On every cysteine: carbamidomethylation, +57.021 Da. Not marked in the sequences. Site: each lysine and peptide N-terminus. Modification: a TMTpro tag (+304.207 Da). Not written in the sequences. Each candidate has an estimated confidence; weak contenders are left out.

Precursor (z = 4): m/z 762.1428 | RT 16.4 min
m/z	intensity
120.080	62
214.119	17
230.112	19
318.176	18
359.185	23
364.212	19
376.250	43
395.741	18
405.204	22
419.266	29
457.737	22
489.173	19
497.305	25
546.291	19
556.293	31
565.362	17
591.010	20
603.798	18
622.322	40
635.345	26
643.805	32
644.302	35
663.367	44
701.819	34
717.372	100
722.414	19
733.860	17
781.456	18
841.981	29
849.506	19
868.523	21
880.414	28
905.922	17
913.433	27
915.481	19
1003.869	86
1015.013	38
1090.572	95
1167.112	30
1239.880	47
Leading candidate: NFSNFCNVDVVEILPYLPCLTAR 0.60
Precursor neutral mass: 3044.542 Da
Peak identities: immonium F = 120.080, y6++ = 359.185, b1 = 419.266, int. CNVD = 489.173, b3-H2O = 635.345, y6 = 717.372, y9 = 1090.572

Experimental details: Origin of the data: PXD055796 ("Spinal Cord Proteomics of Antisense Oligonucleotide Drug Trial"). Organism(s): Homo sapiens. Sample conditions: run type: fraction series; material: spinal cord tissue; extract: high-pH reversed-phase peptide fraction; fraction: 23. The protein sample was treated with trypsin for digestion. Instrument and fragmentation method: Orbitrap Astral, HCD.